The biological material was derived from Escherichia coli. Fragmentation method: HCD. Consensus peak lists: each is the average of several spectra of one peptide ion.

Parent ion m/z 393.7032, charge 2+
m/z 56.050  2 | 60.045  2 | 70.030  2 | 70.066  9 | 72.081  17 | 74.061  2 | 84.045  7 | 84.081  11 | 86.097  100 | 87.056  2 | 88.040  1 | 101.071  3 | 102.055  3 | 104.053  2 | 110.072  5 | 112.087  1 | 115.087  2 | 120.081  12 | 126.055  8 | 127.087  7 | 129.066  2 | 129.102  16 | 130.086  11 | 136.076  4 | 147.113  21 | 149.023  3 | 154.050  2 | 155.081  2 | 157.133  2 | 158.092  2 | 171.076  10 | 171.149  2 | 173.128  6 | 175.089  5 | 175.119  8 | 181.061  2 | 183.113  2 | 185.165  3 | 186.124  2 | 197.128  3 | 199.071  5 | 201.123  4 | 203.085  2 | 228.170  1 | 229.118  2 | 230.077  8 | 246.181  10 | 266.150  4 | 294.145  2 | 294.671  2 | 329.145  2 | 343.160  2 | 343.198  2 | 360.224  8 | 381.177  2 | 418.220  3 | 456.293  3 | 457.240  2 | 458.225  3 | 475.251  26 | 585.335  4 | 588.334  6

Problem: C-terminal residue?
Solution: Lysine, symbol K.

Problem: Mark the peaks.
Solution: immonium L/I at 86.097, y4 at 475.251, y1 at 147.113, immonium V at 72.081, y1-H2O at 129.102, immonium K-NH3 at 84.081, y1-NH3 at 130.086, y2 at 246.181, a2 at 171.076, int(DN) at 230.077, y3 at 360.224, a1 at 84.045, int(SL-CO) at 173.128, y5 at 588.334, b2 at 199.071, int(SL) at 201.123, y4-NH3 at 458.225, int(LDN) at 343.160, y5^2 at 294.671, int(LD) at 229.118, y3-NH3 at 343.198, y4-H2O at 457.240, immonium S at 60.045, immonium N at 87.056, int(SL-H2O) at 183.113, b2-H2O at 181.061, int(DNV) at 329.145, b3-H2O at 294.145, y2-H2O at 228.170, immonium D at 88.040

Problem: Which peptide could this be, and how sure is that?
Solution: Q[Gln->pyro-Glu]SLDNVK, probability 99%

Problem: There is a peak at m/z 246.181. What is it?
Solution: m/z 246.181 is labelled y2, which refers to the last 2 residues (VK), charge 1+.

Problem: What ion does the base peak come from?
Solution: m/z 86.097, ion immonium L/I, the immonium ion of leucine or isoleucine.

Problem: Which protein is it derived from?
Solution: 2-iminobutanoate/2-iminopropanoate deaminase (ridA, P0AF93), residues 52 to 58.